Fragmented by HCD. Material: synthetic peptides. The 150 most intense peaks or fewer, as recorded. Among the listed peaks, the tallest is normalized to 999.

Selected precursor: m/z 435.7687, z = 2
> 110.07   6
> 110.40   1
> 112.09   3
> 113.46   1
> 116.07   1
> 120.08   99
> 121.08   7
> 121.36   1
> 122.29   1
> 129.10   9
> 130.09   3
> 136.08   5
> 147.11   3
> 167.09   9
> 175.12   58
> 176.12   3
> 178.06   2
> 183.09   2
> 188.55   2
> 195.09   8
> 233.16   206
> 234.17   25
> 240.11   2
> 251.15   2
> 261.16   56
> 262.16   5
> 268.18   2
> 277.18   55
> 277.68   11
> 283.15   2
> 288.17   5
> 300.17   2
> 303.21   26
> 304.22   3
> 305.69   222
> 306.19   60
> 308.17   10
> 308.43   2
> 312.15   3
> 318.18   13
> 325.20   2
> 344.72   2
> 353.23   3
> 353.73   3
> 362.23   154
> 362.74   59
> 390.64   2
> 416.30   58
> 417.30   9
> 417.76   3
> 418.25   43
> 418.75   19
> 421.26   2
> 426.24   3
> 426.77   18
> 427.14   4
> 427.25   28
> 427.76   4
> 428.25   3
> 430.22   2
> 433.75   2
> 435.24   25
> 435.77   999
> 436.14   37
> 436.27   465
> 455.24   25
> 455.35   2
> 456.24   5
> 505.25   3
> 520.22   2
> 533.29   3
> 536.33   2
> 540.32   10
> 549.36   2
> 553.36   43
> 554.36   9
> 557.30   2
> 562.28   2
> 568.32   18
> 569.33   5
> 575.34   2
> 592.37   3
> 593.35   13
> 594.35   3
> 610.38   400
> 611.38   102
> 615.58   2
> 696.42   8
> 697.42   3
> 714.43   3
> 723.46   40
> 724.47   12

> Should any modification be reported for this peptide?
No, nothing to report.

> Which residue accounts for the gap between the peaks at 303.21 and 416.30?
The gap comes to 113.09. The residue that fits is leucine or isoleucine (L/I), residue mass 113.08.

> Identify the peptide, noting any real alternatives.
FLGHIKR - 99%

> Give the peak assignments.
mz,ion
110.07,H immonium
112.09,R-17 immonium
120.08,F immonium
121.08,F immonium 13C
167.09,GH-28 internal
175.12,y1
176.12,y1 13C
195.09,GH internal
233.16,a2
234.17,a2 13C
251.15,HI internal
261.16,b2
262.16,b2 13C
277.18,y4^2
277.68,y4^2 13C
300.17,b3-18
303.21,y2
304.22,y2 13C
305.69,y5^2
306.19,y5^2 13C
308.17,LGH internal
318.18,b3
353.73,y6-17^2
362.23,y6^2
362.74,y6^2 13C
416.30,y3
417.30,y3 13C
421.26,LGHI internal
426.77,precursor-18^2
427.25,precursor-17^2
427.76,precursor-17^2 13C
435.77,precursor^2
436.27,precursor^2 13C
455.24,b4
456.24,b4 13C
536.33,y4-17
540.32,a5
553.36,y4
554.36,y4 13C
568.32,b5
569.33,b5 13C
593.35,y5-17
594.35,y5-17 13C
610.38,y5
611.38,y5 13C
696.42,b6
697.42,b6 13C
723.46,y6
724.47,y6 13C